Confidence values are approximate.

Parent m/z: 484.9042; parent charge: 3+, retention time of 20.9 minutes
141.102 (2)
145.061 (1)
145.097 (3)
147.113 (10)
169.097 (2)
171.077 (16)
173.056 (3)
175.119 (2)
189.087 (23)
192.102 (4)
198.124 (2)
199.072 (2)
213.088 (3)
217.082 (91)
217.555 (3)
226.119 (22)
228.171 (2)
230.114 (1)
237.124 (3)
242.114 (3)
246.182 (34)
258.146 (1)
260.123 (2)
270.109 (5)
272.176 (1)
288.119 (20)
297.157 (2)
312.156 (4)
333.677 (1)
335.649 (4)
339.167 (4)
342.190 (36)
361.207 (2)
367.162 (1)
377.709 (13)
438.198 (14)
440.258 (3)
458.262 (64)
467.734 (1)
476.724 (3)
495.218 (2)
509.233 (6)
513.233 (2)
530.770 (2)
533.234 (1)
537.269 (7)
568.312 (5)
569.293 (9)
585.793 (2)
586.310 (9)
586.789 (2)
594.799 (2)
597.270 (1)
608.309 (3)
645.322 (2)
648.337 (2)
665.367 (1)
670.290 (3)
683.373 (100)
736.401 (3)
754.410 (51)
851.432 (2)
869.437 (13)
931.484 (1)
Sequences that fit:
1. YTQEEEQRLEK	0.90
Modified residues: none
Matched intensity: 4%
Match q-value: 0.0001
Protein: ITPR interacting domain containing 2 (ITPRID2, A0A3Q1LNI4)
Residues: 774-784
Taxon: Bos taurus
Precursor neutral mass: 1451.691 Da
Assignments: 147.113: y(1), 931.484: y(7), 530.770: y(8)^2, 594.799: y(9)^2, 645.322: y(10)^2, 258.146: y(2)-H2O, 585.793: y(9)-H2O^2, 237.124: a(2)
Further peaks fit a co-eluting peptide: TDAPQPDVK (2+), giving 217.082: b(2), 246.182: y(2), 288.119: b(3), 361.207: y(3), 458.262: y(4), 513.233: b(5), 683.373: y(6), 754.410: y(7), 869.437: y(8)

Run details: Material from Bos taurus was analysed. Digestion: trypsin. MS instrument: Q Exactive | fragmentation: HCD.